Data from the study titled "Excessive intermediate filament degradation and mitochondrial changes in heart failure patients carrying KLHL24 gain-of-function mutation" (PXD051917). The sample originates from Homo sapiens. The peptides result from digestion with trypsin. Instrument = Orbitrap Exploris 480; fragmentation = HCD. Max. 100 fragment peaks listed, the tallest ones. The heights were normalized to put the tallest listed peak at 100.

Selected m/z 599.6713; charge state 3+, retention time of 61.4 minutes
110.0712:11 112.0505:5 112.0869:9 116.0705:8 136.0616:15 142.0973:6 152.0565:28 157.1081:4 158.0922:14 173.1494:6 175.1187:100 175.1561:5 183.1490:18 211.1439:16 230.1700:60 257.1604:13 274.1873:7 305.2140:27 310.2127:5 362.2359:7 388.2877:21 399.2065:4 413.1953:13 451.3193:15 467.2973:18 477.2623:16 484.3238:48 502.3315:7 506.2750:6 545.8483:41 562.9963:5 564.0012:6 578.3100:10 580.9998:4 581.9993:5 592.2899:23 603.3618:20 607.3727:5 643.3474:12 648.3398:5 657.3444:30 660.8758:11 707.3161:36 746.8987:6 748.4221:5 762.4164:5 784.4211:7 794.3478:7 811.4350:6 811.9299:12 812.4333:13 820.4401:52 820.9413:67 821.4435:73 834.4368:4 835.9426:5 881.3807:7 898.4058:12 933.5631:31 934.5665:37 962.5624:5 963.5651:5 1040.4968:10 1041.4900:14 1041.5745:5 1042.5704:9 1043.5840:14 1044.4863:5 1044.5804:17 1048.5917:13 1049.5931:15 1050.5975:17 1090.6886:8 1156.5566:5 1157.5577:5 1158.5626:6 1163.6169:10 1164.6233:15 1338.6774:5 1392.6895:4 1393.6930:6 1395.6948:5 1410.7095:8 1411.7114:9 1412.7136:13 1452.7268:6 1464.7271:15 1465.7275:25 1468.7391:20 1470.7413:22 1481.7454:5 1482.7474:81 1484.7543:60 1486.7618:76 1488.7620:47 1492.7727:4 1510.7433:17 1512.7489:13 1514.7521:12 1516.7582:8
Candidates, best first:
* [TMTpro]-GDDDSSK[TMTpro]PIVR (near certain)
Modified residues: a TMTpro tag on the N-terminus and a TMTpro tag on K7 | Theoretical neutral mass: 1795.9925 Da | Precursor error: -0.3 ppm | Cleavages seen: 9 of 10 | Observed mass: 1795.992 Da
What each peak is:
* 175.1187 = y1+
* 274.1873 = y2+
* 484.3238 = y4+
* 502.3315 = y6++
* 1090.6886 = y7+
* 545.8483 = y7++
* 603.3618 = y8++
* 660.8758 = y9++
* 362.2359 = b1+
* 477.2623 = b2+
* 592.2899 = b3+
* 707.3161 = b4+
* 794.3478 = b5+
* 881.3807 = b6+
* 657.3444 = b7++
* 762.4164 = b9++
* 157.1081 = y1-H2O+
* 158.0922 = y1-NH3+
* 257.1604 = y2-NH3+
* 467.2973 = y4-NH3+
* 648.3398 = b7-H2O++
* 310.2127 = int(PIV)
* 607.3727 = int(SSK[TMTpro])
* 112.0869 = imm(R-NH3)
* 305.2140 = cleaved tag